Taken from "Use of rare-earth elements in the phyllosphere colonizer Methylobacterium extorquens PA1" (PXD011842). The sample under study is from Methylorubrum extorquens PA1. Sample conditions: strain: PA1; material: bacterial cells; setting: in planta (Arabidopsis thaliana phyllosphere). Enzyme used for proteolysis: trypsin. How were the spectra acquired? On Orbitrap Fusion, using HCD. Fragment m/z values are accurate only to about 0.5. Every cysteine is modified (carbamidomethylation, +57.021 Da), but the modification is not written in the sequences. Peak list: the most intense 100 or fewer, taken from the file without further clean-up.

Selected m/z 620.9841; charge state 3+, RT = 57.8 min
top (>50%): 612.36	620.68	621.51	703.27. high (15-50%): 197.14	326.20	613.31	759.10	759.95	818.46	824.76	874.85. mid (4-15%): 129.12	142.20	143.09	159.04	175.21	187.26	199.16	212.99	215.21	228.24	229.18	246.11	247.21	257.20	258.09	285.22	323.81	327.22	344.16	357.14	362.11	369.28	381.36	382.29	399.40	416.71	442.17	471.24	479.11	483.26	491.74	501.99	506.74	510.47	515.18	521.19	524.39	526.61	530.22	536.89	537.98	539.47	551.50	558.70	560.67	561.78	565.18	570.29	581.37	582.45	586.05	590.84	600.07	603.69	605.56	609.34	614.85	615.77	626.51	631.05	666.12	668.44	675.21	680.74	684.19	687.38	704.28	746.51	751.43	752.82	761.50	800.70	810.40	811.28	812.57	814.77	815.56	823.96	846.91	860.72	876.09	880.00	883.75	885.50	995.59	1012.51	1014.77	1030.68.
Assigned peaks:
175.21  y1
442.17  y4
761.50  y6
381.36  y6^2
524.39  y9^2
703.27  y12^2
823.96  y14^2
874.85  y15^2
215.21  b2
344.16  b3
759.10  b13^2
815.56  b14^2
197.14  b2-18
326.20  b3-18
187.26  a2
581.37  y10^2 or y5-17
159.04  W immonium
Top candidate: LTEIGWNGNDYRPLGR (99%)
Modified residues: none
Monoisotopic mass: 1859.9278 Da
Error: +1.4 ppm
Share of listed intensity explained: 28%
Bonds covered: 10 of 15
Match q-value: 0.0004
Protein's organism: Methylorubrum extorquens
Measured neutral mass: 1859.930 Da
Residues the ladder does not order: G5-N7, G8-D10, Y11-R12